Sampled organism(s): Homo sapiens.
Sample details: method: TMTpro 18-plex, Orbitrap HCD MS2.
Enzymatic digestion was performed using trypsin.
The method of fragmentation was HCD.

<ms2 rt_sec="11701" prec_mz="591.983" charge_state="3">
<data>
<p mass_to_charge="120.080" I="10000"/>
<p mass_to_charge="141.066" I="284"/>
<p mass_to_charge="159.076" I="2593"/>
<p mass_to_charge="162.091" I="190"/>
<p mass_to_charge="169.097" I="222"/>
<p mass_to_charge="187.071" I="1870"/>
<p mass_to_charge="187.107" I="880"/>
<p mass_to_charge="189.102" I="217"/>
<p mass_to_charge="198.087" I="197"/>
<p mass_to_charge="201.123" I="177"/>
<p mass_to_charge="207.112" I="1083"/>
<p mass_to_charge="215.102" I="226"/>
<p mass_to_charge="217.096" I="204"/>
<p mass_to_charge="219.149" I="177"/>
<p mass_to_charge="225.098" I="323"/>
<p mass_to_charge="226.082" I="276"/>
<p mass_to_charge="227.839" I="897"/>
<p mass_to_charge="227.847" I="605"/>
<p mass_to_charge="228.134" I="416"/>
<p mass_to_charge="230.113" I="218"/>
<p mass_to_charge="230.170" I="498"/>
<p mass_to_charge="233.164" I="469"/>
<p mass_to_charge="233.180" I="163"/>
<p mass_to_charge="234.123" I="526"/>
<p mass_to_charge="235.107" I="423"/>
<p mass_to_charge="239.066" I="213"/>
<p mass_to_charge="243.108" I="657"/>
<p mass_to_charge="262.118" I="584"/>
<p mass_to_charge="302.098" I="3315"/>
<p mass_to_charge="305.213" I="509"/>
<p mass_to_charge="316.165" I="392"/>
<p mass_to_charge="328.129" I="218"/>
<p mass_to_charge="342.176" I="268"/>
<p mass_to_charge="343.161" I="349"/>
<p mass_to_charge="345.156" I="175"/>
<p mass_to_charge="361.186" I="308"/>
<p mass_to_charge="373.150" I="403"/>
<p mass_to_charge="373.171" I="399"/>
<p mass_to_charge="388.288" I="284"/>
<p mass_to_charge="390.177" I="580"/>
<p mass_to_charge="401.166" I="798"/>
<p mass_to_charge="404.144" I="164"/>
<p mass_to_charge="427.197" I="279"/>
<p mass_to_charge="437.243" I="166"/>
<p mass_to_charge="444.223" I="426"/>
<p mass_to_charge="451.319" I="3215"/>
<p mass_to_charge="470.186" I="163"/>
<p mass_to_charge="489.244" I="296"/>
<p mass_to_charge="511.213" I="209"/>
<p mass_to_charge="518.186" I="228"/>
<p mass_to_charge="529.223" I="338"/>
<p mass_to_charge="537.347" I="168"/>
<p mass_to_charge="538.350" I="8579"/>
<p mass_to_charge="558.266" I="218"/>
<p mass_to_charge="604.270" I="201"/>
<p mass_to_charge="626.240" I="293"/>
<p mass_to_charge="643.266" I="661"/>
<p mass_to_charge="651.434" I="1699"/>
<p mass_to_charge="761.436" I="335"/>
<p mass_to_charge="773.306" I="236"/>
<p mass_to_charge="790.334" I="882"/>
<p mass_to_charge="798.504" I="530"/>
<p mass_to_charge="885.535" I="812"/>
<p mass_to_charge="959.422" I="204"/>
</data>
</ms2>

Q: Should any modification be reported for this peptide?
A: Yes. On the peptide: a TMTpro tag on K13.

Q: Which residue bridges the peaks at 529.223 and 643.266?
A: A gap of 114.043 fits asparagine (N), residue mass 114.043.

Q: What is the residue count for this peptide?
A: Residues: 13.

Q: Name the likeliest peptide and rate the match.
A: DADVQNFVSFISK[+304.2071]
Confidence: confident

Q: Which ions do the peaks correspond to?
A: 120.080: F immonium; 538.350: y2; 302.098: b3; 451.319: y1; 159.076: a2; 187.071: b2; 651.434: y3; 207.112: int SF-CO; 790.334: b7; 187.107: int VS; 885.535: y5; 401.166: b4; 643.266: b6; 243.108: int QN; 262.118: int NF; 390.177: int QNF; 798.504: y4; 234.123: int NF-CO; 305.213: intact tag; 235.107: int SF; 228.134: int VQ; 373.171: a4; 343.161: int DVQ; 529.223: b5; 361.186: int NFV; 489.244: int VQNF; 626.240: b6-NH3; 342.176: int VQN; 773.306: b7-NH3; 215.102: int DV; 169.097: int VS-H2O; 511.213: b5-H2O; 217.096: int SF-H2O; 201.123: int IS

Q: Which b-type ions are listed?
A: b2, b3, b4, b5, b6 and b7.